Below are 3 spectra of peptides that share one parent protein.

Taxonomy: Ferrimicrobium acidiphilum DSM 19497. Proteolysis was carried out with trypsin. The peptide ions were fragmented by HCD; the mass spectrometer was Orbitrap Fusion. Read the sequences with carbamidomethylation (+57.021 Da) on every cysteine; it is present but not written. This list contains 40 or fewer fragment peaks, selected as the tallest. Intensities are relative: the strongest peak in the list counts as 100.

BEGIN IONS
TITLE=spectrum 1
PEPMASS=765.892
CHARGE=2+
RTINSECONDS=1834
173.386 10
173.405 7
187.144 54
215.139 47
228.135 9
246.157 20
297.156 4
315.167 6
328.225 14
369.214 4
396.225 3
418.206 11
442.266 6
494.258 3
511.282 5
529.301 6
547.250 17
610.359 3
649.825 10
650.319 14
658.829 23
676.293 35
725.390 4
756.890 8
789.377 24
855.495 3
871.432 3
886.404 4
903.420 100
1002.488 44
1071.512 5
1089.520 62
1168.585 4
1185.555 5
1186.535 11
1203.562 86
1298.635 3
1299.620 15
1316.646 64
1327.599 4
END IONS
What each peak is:
y2+ 246.157
y4+ 418.206
y5+ 547.250
y6+ 676.293
y7+ 789.377
y8+ 903.420
y9+ 1002.488
y10+ 1089.520
y11+ 1203.562
y12+ 1316.646
y12++ 658.829
b2+ 215.139
b3+ 328.225
b4+ 442.266
b5+ 529.301
b8+ 855.495
y10-H2O+ 1071.512
y11-H2O+ 1185.555
y11-NH3+ 1186.535
y12-H2O+ 1298.635
y12-NH3+ 1299.620
y12-H2O++ 649.825
y12-NH3++ 650.319
b6-H2O+ 610.359
b7-NH3+ 725.390
a2+ 187.144
precursor-H2O++ 756.890
internal LN 228.135
internal LNS-H2O 297.156
internal LNS 315.167
Sequence: TILNSVNLEEGDAR (99%)

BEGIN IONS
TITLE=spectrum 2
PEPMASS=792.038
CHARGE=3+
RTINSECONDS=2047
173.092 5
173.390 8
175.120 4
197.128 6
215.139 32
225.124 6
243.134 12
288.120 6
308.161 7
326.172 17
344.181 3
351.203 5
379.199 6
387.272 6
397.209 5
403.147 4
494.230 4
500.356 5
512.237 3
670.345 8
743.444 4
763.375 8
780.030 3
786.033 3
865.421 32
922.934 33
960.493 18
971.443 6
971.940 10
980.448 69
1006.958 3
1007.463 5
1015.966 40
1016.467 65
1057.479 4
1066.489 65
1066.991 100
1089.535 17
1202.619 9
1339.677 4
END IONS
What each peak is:
y1+ 175.120
y3+ 387.272
y4+ 500.356
y6+ 743.444
y8+ 960.493
y9+ 1089.535
y10+ 1202.619
y11+ 1339.677
y11++ 670.345
y13++ 763.375
y15++ 865.421
y16++ 922.934
y17++ 980.448
y18++ 1015.966
y19++ 1066.489
b2+ 243.134
b3+ 344.181
y17-H2O++ 971.443
y17-NH3++ 971.940
y18-H2O++ 1006.958
y18-NH3++ 1007.463
y19-H2O++ 1057.479
b2-H2O+ 225.124
b3-H2O+ 326.172
b4-H2O+ 397.209
b5-H2O+ 512.237
a2+ 215.139
precursor-H2O+++ 786.033
internal TA 173.092
internal TAD 288.120
internal TADD 403.147
y18++ 13C 1016.467
y19++ 13C 1066.991
Sequence: ELTADDFGGEHLEGCNEILVR (99%)

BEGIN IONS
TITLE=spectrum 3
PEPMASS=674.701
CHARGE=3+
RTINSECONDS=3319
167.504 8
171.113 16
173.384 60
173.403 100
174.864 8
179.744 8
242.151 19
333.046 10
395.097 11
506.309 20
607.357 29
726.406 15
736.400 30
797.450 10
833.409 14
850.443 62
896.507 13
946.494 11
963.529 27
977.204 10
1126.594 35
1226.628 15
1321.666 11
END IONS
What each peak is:
y4+ 506.309
y5+ 607.357
y6+ 736.400
y7+ 850.443
y8+ 963.529
y9+ 1126.594
b2+ 171.113
b3+ 242.151
b7+ 726.406
b9+ 896.507
y7-NH3+ 833.409
y8-NH3+ 946.494
Sequence: GIALEEIAVYLNETALFR (99%)

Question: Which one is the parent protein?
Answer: Methionine synthase (metH, A0A0D8FYZ1).

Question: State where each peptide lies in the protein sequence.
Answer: ELTADDFGGEHLEGCNEILVR (27-47), TILNSVNLEEGDAR (429-442), GIALEEIAVYLNETALFR (906-923).

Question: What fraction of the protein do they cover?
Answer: 53 of 1153 residues covered (5%).